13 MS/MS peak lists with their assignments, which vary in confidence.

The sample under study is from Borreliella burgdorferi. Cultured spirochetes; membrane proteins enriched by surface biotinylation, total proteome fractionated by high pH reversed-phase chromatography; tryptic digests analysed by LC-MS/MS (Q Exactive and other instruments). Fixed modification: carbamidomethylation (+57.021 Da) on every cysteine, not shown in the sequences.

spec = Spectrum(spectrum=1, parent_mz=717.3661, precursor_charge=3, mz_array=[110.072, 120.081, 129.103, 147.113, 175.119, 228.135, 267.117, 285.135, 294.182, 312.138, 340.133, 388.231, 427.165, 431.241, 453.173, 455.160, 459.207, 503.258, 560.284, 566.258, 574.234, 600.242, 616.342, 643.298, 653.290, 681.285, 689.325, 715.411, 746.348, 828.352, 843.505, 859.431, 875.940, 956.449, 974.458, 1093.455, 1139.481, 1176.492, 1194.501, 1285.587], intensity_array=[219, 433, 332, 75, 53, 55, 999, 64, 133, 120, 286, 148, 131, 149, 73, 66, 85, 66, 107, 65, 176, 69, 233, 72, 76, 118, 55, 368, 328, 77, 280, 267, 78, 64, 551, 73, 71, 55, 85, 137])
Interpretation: unidentified

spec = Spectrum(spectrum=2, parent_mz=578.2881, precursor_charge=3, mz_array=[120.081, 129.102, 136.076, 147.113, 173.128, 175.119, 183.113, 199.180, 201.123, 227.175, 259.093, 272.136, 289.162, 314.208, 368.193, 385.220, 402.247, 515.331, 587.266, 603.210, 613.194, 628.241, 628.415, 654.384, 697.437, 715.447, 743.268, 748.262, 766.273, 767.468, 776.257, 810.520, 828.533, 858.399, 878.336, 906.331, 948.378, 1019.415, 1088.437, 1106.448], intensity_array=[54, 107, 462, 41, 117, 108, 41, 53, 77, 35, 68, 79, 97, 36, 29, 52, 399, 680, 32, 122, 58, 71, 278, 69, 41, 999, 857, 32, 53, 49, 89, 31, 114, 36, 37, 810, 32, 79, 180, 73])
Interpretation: none found

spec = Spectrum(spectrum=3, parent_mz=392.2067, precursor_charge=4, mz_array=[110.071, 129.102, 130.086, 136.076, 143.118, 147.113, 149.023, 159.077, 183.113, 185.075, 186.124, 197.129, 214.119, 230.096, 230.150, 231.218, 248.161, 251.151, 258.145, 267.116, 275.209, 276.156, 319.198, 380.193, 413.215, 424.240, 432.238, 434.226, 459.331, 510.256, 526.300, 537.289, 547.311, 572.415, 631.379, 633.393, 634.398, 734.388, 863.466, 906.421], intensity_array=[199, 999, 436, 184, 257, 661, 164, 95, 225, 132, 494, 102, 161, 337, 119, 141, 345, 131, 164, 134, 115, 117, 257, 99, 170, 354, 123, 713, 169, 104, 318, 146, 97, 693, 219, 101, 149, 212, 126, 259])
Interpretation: not identified

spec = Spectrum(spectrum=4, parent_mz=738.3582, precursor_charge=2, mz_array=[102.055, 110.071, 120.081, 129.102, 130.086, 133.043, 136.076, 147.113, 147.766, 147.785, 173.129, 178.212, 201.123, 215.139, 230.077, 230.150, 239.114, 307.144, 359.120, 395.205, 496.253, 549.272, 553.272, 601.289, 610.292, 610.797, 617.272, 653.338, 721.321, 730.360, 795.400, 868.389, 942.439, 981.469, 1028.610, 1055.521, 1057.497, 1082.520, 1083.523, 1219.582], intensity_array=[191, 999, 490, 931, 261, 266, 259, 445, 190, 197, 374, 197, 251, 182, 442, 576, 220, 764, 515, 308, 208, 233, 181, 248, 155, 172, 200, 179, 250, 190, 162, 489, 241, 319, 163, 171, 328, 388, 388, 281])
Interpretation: unknown

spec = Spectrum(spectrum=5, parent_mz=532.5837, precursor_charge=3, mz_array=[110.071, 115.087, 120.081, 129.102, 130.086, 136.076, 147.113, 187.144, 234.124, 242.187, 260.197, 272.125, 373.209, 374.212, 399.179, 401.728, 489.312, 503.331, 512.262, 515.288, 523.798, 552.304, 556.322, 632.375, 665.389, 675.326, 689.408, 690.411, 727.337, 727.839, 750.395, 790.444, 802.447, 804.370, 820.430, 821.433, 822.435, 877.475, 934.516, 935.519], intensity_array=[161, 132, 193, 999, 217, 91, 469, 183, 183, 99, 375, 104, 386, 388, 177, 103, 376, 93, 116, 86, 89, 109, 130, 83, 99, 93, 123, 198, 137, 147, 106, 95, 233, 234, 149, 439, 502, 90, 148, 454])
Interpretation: unidentified

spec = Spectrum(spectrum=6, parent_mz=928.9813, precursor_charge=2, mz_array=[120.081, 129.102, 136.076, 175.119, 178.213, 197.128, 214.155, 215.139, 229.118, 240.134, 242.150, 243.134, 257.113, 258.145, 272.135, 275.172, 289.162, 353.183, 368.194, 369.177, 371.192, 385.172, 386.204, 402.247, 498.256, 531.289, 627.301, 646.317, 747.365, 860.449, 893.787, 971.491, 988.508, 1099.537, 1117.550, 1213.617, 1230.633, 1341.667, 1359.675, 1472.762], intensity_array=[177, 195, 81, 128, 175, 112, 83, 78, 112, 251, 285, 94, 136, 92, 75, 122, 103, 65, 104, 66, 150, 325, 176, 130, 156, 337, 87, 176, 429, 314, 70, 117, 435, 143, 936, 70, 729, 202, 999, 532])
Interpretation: none found

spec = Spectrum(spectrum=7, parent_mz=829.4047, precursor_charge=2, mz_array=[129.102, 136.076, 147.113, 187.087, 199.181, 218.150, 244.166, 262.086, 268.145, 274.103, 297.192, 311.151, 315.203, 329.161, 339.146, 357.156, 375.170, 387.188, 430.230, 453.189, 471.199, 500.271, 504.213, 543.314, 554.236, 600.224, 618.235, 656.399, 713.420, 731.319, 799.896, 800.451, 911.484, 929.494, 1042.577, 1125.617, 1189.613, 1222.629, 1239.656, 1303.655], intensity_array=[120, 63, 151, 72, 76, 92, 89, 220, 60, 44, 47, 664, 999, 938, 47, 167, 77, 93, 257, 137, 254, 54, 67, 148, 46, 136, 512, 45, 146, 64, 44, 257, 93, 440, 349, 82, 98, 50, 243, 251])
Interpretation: no peptide assigned

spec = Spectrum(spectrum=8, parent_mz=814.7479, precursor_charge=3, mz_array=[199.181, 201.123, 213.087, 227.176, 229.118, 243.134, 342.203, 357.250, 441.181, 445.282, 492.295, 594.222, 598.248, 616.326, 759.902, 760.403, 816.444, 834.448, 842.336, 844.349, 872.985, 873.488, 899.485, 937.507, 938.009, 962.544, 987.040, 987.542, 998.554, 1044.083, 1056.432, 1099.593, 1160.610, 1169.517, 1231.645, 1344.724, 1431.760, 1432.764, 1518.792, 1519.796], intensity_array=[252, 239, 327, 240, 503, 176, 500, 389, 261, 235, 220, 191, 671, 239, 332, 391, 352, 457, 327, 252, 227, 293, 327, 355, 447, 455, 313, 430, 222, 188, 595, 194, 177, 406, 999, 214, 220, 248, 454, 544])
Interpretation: none found

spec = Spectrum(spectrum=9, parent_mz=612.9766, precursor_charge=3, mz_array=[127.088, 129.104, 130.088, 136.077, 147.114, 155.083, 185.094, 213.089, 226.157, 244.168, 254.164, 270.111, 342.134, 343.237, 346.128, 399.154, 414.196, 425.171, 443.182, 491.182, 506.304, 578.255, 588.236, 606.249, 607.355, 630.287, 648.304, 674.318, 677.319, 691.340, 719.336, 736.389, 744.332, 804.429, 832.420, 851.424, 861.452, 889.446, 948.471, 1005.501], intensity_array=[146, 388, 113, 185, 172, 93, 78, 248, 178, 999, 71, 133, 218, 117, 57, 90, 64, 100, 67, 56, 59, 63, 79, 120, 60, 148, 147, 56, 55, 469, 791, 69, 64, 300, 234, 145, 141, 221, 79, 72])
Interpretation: no confident match

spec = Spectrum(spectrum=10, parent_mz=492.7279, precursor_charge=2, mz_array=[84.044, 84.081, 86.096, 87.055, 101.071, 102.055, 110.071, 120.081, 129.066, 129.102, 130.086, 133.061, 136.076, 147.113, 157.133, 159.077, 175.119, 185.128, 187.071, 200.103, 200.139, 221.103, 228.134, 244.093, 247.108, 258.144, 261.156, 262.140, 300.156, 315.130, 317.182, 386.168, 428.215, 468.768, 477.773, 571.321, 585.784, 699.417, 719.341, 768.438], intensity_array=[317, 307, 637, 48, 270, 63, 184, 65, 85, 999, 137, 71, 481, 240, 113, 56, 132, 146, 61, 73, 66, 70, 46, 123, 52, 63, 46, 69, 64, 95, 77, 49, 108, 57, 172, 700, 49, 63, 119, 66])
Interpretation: unassigned

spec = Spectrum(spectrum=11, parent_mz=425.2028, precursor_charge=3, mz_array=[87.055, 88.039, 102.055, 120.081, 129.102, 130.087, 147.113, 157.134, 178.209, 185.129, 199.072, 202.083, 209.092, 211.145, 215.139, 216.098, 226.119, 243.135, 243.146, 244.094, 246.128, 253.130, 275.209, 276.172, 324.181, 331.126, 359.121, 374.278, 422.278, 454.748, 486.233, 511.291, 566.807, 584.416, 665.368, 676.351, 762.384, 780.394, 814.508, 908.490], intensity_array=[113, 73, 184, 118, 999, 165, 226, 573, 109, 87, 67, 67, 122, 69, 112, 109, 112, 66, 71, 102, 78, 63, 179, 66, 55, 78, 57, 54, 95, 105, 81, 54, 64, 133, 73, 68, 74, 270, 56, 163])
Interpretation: KFFN[Deamidated]FS[Phospho]FKK [likely]; or KFFNFS[Phospho]FKK via the M+1 peak [long shot]
Fragment ions (first sequence): imm(F) at 120.081; y1-H2O at 129.102; y1-NH3 at 130.087; y1 at 147.113; y2 at 275.209; b2 at 276.172; y3 at 422.278

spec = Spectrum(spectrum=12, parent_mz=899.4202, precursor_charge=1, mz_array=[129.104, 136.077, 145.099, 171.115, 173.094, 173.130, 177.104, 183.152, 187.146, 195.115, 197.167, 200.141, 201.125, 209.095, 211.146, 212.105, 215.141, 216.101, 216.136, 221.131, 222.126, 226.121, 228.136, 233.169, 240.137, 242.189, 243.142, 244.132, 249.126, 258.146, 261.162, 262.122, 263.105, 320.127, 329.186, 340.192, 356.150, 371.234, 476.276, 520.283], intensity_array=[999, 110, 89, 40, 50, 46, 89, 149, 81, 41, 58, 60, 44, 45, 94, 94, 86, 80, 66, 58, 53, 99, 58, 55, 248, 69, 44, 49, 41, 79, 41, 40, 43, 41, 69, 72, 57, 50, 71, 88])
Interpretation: unassigned

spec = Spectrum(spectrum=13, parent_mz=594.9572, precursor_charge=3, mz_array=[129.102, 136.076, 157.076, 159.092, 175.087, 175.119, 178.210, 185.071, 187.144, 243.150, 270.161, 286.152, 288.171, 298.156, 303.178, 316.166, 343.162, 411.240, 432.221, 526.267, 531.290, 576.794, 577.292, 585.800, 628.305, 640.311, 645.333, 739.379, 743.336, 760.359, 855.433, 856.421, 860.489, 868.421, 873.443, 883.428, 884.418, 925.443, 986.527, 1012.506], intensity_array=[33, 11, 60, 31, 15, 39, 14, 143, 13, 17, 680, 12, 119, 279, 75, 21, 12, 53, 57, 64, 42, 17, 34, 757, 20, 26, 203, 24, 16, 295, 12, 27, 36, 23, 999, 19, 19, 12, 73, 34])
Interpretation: GT[Phospho]KIMWILDNVEGAR [near certain]
Modifications: phosphorylation on T2
Calculated mass: 1781.8536 Da
Fragment ions: imm(W) at 159.092; y1 at 175.119; y3-NH3 at 286.152; y3 at 303.178; int LDN at 343.162; y4 at 432.221; y5 at 531.290; y6-NH3 at 628.305; y6 at 645.333; y7-NH3 at 743.336; y7 at 760.359; y8-H2O at 855.433; y8-NH3 at 856.421; y8 at 873.443; y9 at 986.527